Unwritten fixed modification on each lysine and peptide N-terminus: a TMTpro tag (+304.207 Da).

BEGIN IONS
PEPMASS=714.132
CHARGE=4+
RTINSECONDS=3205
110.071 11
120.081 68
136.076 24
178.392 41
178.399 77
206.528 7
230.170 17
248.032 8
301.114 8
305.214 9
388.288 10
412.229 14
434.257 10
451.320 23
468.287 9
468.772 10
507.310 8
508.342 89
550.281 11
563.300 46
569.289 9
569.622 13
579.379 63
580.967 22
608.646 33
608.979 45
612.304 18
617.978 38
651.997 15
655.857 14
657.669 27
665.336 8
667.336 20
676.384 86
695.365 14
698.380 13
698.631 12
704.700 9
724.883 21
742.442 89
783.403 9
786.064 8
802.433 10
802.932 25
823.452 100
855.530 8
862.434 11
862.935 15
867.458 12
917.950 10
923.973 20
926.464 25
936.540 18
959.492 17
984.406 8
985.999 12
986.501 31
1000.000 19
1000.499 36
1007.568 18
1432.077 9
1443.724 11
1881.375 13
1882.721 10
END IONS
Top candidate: EEIFIANEGVHTGQFIYAGK with a sodium ion in place of a proton (+21.982 Da) (unlocalised)
Certainty: probable
Next best: none close
Protein match: Large ribosomal subunit protein uL2B (RPL2B, P0CX46)
Interpreted peaks:
110.071 imm(H)
120.081 imm(F)
136.076 imm(Y)
305.214 tag ion
434.257 b1
451.320 y1
508.342 y2
563.300 b2
579.379 y3
676.384 b3
742.442 y4
783.403 b11++
823.452 b4
855.530 y5
862.434 b13++
862.935 b13++ isotope
917.950 b14-NH3++
923.973 y14++
926.464 b14++
936.540 b5
959.492 y15++
1000.000 b15++
1000.499 b15++ isotope
1007.568 b6

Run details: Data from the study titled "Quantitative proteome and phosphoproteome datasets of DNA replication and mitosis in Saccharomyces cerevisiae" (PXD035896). Sample species: Saccharomyces cerevisiae. The enzyme used for digestion was trypsin. Peptides were fragmented with HCD.